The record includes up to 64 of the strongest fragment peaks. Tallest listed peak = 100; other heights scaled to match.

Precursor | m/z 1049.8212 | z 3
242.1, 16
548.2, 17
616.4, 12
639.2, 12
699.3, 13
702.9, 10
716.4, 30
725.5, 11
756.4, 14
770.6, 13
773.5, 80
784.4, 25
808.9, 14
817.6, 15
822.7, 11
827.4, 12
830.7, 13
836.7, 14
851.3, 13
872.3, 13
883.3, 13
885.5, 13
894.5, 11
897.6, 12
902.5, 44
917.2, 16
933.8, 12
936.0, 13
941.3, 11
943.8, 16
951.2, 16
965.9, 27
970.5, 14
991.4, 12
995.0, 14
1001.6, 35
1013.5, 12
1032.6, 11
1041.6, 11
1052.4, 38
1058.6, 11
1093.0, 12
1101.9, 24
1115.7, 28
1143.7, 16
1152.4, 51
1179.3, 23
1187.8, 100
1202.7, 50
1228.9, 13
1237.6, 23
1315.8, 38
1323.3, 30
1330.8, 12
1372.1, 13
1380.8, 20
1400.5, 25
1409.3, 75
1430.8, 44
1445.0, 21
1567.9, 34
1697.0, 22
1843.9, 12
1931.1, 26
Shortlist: {"GTTAGDD[Carbamidomethyl]VATVTASFEHDLSNVEGPAGTTNR": "50%", "GTTAGD[Carbamidomethyl]DVATVTASFEHDLSNVEGPAGTTNR": "35%"}
Positional isomers that this scan does not fully resolve.
Neutral mass: 3146.442 Da
Peak labels under the best match: y7 716.4 | y8 773.5 | y9 902.5 | y10 1001.6 | y11 1115.7 | y12 1202.7 | y13 1315.8 | y14 1430.8 | y15 1567.9 | y15^2+ 784.4 | y16 1697.0 | y17 1843.9 | y18 1931.1 | y18^2+ 965.9 | y20^2+ 1052.4 | y21^2+ 1101.9 | y22^2+ 1152.4 | y23^2+ 1187.8 | y24^2+ 1237.6 | y25^2+ 1323.3 | y26^2+ 1380.8 | y27^2+ 1409.3 | y28^2+ 1445.0 | b18^2+ 917.2 | y9-17 885.5 | b3-18 242.1 | b9-18 827.4 | b8-18 or y8-17 756.4 | b23-18^2+ or y23-17^2+ 1179.3

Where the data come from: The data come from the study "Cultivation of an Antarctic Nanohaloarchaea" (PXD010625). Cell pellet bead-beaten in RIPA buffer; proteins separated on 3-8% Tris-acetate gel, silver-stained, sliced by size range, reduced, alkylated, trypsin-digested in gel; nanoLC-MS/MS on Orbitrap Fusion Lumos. Sample details: run type: fraction series; organism: Candidatus Nanohaloarchaeum antarcticus with Halorubrum lacusprofundi (enrichment co-culture); material: cells (whole cell protein extract); extract: SDS-PAGE gel slice, in-gel trypsin digest; fraction: gel slice 175-315 kDa. Protein digestion was performed with trypsin. Mass spectrometer used: Orbitrap Fusion Lumos. Low-resolution MS/MS; allow 0.5 m/z on fragment masses.